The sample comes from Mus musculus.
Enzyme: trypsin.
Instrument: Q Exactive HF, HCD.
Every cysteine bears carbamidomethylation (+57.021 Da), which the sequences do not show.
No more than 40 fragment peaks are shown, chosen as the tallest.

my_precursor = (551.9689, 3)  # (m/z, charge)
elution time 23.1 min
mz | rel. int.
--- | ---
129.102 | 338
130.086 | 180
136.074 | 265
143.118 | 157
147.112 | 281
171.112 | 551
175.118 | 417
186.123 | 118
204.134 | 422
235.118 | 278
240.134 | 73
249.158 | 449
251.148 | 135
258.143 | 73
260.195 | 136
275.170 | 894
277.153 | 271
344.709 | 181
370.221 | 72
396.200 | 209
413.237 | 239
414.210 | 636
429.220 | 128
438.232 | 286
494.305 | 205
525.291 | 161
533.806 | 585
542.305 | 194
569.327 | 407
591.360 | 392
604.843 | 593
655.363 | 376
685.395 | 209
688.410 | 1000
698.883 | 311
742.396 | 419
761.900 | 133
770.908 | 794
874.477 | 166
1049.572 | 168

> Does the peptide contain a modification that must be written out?
No modification to report.

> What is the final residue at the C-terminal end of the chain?
It is arginine (R).

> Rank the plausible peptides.
  LGSSTAAPQRPIATQR 99%

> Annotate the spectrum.
143.118  a2
171.112  b2
175.118  y1
240.134  b3-H2O
258.143  b3
525.291  y9-NH3++
533.806  y9++
569.327  y10++
604.843  y11++
655.363  y12++
685.395  y6
698.883  y13++
742.396  y14++
761.900  y15-H2O++
770.908  y15++
1049.572  y9-NH3

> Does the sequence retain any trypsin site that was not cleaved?
Zero missed sites.

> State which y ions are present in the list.
y1, y6, y9, y10, y11, y12, y13, y14 and y15.

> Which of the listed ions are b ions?
b2 and b3.

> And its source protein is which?
Microtubule-associated protein RP/EB family member 1 (Mapre1, Q61166), residues 153 to 168.